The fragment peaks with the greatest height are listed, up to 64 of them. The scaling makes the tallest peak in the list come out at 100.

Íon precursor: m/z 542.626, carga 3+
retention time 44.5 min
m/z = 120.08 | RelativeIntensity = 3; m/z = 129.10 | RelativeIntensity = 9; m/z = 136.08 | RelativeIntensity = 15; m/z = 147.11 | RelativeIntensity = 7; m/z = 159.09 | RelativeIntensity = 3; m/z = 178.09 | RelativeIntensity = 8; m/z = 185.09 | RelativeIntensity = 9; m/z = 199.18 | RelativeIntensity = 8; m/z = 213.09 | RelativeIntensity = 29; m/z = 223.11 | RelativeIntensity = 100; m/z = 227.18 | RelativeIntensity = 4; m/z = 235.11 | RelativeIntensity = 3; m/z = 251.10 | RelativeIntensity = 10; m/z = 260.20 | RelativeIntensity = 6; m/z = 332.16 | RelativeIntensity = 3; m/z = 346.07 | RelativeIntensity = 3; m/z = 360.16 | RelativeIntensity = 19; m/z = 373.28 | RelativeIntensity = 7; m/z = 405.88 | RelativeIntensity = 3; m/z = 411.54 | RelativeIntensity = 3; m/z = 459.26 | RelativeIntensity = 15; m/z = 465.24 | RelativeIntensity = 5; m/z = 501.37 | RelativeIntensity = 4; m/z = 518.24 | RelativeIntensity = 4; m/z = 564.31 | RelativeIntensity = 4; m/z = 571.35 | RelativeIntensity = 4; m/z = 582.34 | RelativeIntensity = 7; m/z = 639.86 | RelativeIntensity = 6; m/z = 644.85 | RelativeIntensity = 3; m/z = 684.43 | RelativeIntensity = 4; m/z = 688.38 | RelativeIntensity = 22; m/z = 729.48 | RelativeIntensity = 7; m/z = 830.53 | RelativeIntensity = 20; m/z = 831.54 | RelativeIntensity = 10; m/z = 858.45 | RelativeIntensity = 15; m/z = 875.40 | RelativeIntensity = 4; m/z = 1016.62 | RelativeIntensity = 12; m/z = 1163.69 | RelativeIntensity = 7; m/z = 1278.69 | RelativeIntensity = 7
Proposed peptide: SYPDFWTDLKLLK
Estimated probability: 0.99
Mods: none
Bond coverage: 10 of 12
Protein: 3-phosphoshikimate 1-carboxyvinyltransferase (aroA, F0RDQ4)
Position in protein: 391-403
Residues the ladder does not order: S1-Y2, D8-L9
Peak labels: 120.08 is imm. F | 129.10 is y(1)-H2O | 136.08 is imm. Y | 147.11 is y(1) | 159.09 is imm. W | 185.09 is PD-CO internal | 199.18 is LL-CO internal | 213.09 is PD internal | 223.11 is a(2) | 227.18 is LL internal | 251.10 is b(2) | 260.20 is y(2) | 360.16 is PDF internal | 373.28 is y(3) | 501.37 is y(4) | 582.34 is y(9)^2+ | 639.86 is y(10)^2+ | 688.38 is y(11)^2+ | 729.48 is y(6) | 830.53 is y(7) | 1016.62 is y(8) | 1163.69 is y(9) | 1278.69 is y(10)

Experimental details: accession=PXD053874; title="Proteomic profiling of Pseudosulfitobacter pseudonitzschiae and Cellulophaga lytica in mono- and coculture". Species in the dataset: Cellulophaga lytica and Pseudosulfitobacter pseudonitzschiae. Sample conditions: material: cells from agar colonies; medium: RMAR agar (1.2% agar). Proteolysis was carried out with trypsin. MS instrument: Orbitrap Exploris 480 | fragmentation: HCD.